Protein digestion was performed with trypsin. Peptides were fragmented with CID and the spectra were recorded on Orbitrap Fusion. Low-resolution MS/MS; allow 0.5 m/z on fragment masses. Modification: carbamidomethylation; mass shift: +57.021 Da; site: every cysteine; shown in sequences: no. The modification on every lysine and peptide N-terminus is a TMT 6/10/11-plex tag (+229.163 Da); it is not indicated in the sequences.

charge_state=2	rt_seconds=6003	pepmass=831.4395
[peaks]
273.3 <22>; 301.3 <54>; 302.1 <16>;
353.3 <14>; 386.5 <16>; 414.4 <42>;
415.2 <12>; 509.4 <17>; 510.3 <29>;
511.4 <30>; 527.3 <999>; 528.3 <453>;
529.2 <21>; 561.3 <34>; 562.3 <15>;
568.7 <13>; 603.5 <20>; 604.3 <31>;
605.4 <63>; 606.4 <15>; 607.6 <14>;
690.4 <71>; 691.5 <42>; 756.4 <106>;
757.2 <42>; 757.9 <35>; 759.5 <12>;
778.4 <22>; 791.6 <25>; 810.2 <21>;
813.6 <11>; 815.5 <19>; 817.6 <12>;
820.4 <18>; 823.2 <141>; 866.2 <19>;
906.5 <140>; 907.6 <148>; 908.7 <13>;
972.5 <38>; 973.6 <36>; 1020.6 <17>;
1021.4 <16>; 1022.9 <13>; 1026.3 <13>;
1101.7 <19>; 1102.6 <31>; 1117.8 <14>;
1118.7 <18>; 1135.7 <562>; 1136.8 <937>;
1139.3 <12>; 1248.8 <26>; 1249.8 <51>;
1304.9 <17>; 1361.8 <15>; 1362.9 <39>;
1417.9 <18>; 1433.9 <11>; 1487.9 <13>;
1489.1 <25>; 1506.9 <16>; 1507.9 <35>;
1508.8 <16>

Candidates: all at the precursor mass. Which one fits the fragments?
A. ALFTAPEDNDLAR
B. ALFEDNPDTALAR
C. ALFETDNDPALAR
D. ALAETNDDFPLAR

(C)
Tally of matched b and y ions: 7 for A, 9 for B, 15 for C and 6 for D.

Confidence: 99%
Ions assigned:
- y5, 527.3
- y7, 756.4
- y9, 972.5
- b1, 301.3
- b2, 414.4
- b3, 561.3
- b4, 690.4
- b5, 791.6
- b6, 906.5
- b7, 1020.6
- b8, 1135.7
- y5-NH3, 510.3
- a1, 273.3
- b2 isotope, 415.2
- y5 isotope, 528.3
- b3 isotope, 562.3
- y7 isotope, 757.2